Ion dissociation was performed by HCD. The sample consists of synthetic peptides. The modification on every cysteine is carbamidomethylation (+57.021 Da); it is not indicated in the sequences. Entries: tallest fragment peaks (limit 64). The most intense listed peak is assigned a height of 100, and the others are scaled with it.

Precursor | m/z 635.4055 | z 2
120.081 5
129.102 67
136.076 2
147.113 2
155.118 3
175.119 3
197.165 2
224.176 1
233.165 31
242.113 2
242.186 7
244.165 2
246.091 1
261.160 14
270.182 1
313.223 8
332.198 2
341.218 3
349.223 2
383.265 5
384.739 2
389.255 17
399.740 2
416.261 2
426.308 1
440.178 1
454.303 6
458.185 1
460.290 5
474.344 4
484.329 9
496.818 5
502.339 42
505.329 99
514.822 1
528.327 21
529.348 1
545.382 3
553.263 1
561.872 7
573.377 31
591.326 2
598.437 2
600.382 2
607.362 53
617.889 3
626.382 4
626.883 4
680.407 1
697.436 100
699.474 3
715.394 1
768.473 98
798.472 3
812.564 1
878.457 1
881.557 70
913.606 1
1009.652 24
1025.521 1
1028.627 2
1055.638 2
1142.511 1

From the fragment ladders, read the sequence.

Given a precursor m/z of 635.4055 and a charge of 2+, the neutral mass equals 1268.796 Da.

y ions in order from the C-terminus, measured from water plus a proton (19.018):
y1 175.119: +156.101 = R
y3 416.261: +241.142 = possibly L/I + Q
y4 529.348: +113.087 = L/I
y5 600.382: +71.034 = A
y6 697.436: +97.054 = P
y7 768.473: +71.037 = A
y8 881.557: +113.084 = L/I
y9 1009.652: +128.095 = K
Remainder from the last y ion to MH+: 260.15 = possibly F + L/I

Take a proton (1.007) as the start and read the b series from the N-terminus:
b2 261.160: +260.153 = possibly F + L/I
b3 389.255: +128.095 = K
b4 502.339: +113.084 = L/I
b5 573.377: +71.038 = A

That gives [gap 260.153]KLAPAL[gap 241.142]R; these steps do not settle the rest. L = Leu or Ile.

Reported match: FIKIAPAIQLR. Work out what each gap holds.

260.153 Da is FI, whose residues add up to 260.152.
241.142 Da is QL, whose residues add up to 241.143.
The whole peptide comes to 1268.797 Da, against 1268.796 measured.

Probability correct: 99%
Labelled peaks: 120.081 imm. F | 175.119 y1 | 233.165 a2 | 242.186 int. IK | 261.160 b2 | 313.223 int. KIA | 349.223 y6++ | 384.739 y7++ | 389.255 b3 | 416.261 y3 | 426.308 int. IKIA | 474.344 a4 | 484.329 b4-H2O | 496.818 y9-NH3++ | 502.339 b4 | 505.329 y9++ | 529.348 y4 | 545.382 a5 | 561.872 y10++ | 573.377 b5 | 600.382 y5 | 680.407 y6-NH3 | 697.436 y6 | 768.473 y7 | 881.557 y8 | 1009.652 y9